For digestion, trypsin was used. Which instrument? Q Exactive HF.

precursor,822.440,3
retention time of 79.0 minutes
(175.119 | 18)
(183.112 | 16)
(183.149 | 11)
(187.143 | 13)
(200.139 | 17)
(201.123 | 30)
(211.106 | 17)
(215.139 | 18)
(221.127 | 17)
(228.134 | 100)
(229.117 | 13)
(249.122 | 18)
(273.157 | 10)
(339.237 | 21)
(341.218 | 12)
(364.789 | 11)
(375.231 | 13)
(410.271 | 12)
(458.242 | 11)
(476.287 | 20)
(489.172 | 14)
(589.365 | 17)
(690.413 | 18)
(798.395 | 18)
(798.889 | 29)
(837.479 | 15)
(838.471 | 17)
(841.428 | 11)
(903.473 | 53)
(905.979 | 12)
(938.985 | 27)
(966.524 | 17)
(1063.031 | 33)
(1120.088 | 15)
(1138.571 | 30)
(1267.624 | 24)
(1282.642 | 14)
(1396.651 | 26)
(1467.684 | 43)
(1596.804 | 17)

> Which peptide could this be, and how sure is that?
1) INITFAPIKAEEGDEFTLTLSR (probable)

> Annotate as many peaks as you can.
175.12 -> y1 | 183.11 -> LS-H2O internal | 187.14 -> IT-CO internal | 200.14 -> a2 | 201.12 -> LS internal | 211.11 -> b2-NH3 | 215.14 -> IT internal | 221.13 -> TF-CO internal | 228.13 -> b2 | 249.12 -> TF internal | 339.24 -> PIK internal | 341.22 -> b3 | 375.23 -> y3 | 476.29 -> y4 | 589.37 -> y5 | 690.41 -> y6 | 798.40 -> y14++ | 837.48 -> y7 | 903.47 -> y16++ | 938.99 -> b17++ | 966.52 -> y8 | 1063.03 -> y19++ | 1138.57 -> y10 | 1267.62 -> y11 | 1396.65 -> y12 | 1467.68 -> y13

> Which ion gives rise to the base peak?
What appears at m/z 228.134 is b2, namely the first 2 residues (IN), charge 1+.

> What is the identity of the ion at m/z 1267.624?
m/z 1267.624, ion y11, the last 11 residues (EGDEFTLTLSR), charge 1+.

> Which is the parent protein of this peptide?
ubiquitinyl hydrolase 1 (ASPBRDRAFT_157239, A0A1L9UCI2), residues 809 to 830.